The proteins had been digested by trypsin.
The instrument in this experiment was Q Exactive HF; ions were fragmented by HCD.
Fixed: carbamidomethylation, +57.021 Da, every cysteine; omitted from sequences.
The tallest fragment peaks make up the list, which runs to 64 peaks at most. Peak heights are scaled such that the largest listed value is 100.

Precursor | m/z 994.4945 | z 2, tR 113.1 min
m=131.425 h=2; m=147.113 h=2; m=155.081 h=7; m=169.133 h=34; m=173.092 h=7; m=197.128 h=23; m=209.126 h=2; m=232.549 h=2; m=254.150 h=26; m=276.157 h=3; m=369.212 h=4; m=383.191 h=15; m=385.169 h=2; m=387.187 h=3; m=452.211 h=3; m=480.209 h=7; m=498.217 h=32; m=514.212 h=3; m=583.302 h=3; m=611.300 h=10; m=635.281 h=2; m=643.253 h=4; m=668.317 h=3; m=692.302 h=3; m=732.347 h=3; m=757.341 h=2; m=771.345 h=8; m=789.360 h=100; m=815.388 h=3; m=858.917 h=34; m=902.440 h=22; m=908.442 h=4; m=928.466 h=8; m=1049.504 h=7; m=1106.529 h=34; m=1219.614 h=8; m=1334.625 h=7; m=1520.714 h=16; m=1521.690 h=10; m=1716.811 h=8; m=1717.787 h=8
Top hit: ATVPVGEDIGFLPGTEEEK
Assignment confidence: high
Mods: none; Elemental formula: C88H138N20O32; Monoisotopic mass: 1986.9786 Da; Precursor mass error: -2.1 ppm; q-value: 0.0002; Measured neutral mass: 1986.974 Da; Order taken from the database: A1-T2, T15-E17
Matched peaks: y7 789.360, y16(2+) 858.917, y10 1106.529, internal VP-28 169.133, internal PVGED 498.217, b3-18 254.150, internal VP 197.128, y8 902.440, y14 1520.714, internal PVGE 383.191, internal PVGEDI 611.300, y7-18 771.345, y16 1716.811, y11 1219.614, b2-18 155.081, b2 173.092, y9 1049.504, y12 1334.625, internal PGTEEE 643.253, b4 369.212, y17(2+) 908.442, y6 692.302, internal PGTEE 514.212, y2 276.157, y3-18 387.187, y13(2+) 732.347, internal PGTE 385.169, y5 635.281, y1 147.113